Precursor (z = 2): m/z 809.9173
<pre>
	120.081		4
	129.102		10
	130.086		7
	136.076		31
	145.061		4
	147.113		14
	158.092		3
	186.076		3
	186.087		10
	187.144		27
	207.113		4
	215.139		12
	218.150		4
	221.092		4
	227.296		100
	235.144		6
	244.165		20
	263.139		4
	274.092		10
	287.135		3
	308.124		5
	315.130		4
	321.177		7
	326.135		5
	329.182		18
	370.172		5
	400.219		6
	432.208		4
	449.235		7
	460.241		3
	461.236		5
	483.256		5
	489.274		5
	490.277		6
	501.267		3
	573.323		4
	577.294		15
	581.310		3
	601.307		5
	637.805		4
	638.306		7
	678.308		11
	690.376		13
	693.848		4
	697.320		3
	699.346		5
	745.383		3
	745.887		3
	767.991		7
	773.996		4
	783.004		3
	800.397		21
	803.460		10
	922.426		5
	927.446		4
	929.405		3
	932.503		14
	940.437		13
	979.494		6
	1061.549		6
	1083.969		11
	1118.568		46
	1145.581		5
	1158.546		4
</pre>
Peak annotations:
y1 +K: 147.113
y3 +SS: 321.177
y4 +Q: 449.235
y5 +Q: 577.294
y6 +I: 690.376
y7 +I: 803.460
y8 +E: 932.503
y9 +E: 1061.549
y10 +G: 1118.568
b2 +TL: 215.139
b3 +N: 329.182
b4 +A: 400.219
b5 +T: 501.267
y1-H2O: 129.102
y1-NH3: 130.086
y4-NH3: 432.208
y11-H2O^2+: 601.307
y13-H2O^2+: 693.848
b5-H2O: 483.256
a2: 187.144
NAT internal: 287.135
Rank 1: TLNATGEEIIQQSSK
Est. probability: 99%
Calculated mass: 1617.8210 Da; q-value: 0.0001; Precursor neutral mass: 1617.820 Da; Order not fixed by the main ion series: T1-L2

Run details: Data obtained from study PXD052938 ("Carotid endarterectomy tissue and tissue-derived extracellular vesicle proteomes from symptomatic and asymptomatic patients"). This one is from Homo sapiens. Tissue was pulverised and extracted in RIPA buffer. EVs were isolated by collagenase digestion, size exclusion chromatography and density gradient ultracentrifugation. Digestion used the PreOmics iST kit (Lys-C/trypsin). Label-free LC-MS/MS was run on an Orbitrap Exploris 480. The proteins underwent trypsin digestion. The spectra come from Orbitrap Exploris 480, and fragmentation was by HCD.